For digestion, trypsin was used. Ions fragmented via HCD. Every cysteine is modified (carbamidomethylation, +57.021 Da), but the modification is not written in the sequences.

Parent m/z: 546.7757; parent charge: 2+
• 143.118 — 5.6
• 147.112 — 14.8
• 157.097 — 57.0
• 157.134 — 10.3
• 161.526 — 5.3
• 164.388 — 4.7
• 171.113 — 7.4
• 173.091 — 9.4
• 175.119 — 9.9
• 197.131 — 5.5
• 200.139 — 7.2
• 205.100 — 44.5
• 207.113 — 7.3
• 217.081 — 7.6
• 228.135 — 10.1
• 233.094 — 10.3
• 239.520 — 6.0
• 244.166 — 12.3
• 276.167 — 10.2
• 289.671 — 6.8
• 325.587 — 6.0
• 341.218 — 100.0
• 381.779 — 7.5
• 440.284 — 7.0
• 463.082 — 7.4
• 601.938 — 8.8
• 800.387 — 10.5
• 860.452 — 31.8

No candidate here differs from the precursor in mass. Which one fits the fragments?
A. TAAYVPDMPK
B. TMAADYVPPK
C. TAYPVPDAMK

B

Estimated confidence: very high, 98%
Fragment ions:
ion	m/z
y(3)	341.22
a(2)	205.10
y(8)	860.45
y(1)	147.11
y(2)	244.17
b(2)	233.09
y(4)	440.28